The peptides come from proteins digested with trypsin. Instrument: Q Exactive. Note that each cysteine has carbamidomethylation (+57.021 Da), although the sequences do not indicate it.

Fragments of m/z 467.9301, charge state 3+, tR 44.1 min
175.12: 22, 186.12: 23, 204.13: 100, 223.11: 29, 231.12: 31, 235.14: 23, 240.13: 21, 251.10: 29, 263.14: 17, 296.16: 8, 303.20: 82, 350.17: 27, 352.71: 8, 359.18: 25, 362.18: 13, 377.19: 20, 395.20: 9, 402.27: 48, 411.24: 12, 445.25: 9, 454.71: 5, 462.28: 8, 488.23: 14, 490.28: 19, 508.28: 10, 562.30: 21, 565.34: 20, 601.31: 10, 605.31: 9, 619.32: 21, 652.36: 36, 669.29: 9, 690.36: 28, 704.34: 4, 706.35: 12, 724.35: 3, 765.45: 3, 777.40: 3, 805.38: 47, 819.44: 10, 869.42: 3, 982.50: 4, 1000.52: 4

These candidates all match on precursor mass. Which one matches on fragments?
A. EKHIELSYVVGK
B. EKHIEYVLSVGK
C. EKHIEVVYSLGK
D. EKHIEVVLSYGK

EKHIELSYVVGK, listed as A. Counting the matched b and y ions gives 9 for A, 5 for B, 4 for C and 4 for D.

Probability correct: 0.99
Assigned peaks: y2 at 204.13 | y3 at 303.20 | y4 at 402.27 | y5 at 565.34 | y6 at 652.36 | y7 at 765.45 | b3 at 395.20 | b4 at 508.28 | b8 at 1000.52 | y2-H2O at 186.12 | b2-H2O at 240.13 | b3-H2O at 377.19 | b4-H2O at 490.28 | b5-H2O at 619.32 | b7-H2O at 819.44 | b8-H2O at 982.50 | internal SY-CO at 223.11 | internal YV-CO at 235.14 | internal SY at 251.10 | internal YV at 263.14 | internal SYV at 350.17